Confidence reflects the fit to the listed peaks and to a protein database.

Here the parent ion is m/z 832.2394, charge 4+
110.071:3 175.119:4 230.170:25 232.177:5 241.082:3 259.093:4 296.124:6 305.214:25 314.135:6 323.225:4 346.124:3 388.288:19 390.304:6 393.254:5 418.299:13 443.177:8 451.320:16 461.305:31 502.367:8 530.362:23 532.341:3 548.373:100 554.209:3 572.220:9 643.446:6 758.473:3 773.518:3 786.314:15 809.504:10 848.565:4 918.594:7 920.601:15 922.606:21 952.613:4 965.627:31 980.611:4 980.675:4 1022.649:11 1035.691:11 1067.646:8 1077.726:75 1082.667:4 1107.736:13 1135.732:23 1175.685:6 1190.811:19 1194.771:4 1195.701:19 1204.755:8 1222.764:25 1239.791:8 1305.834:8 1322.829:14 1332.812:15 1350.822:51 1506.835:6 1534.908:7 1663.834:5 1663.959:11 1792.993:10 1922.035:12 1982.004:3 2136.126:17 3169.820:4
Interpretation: (+304.21)-LK(+304.21)N(+0.98)GLSQPSEEEVDIPK(+304.21)PK(+304.21) (high, 99%)
Modified residues: a TMTpro tag on the N-terminus, a TMTpro tag on K2, deamidation on N3, a TMTpro tag on K17 and a TMTpro tag on K19 | Theoretical neutral mass: 3324.9287 Da | Mass error: -0.1 ppm | Explained intensity: 69% | Cleavages seen: 16 of 18 | Protein match: Nucleolar RNA helicase 2 (Ddx21, Q9JIK5)
Peak assignments: internal-EE-H2O = 241.082, internal-EE = 259.093, internal-PSE-H2O = 296.124, tag ion = 305.214, internal-PSE = 314.135, internal-SEE = 346.124, a1 = 390.304, b1 = 418.299, internal-PSEE = 443.177, y1 = 451.320, y2-H2O = 530.362, y2 = 548.373, internal-PSEEE = 572.220, internal-IPK(+304.21) = 643.446, y8-H2O++ = 758.473, b3 = 965.627, y3 = 980.675, b4 = 1022.649, y4 = 1077.726, a5 = 1107.736, b5 = 1135.732, y5 = 1190.811, a6 = 1194.771, b6-H2O = 1204.755, b6 = 1222.764, y6 = 1305.834, a7 = 1322.829, b7-H2O = 1332.812, b7 = 1350.822, b9 = 1534.908, b10 = 1663.959, b11 = 1792.993, b12 = 1922.035, b14 = 2136.126

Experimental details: Organism(s): Mus musculus. Sample details: material: chondrocytes; extract: total protein (unenriched); fraction: 08. enzyme=trypsin. Acquisition was done on Orbitrap Fusion Lumos.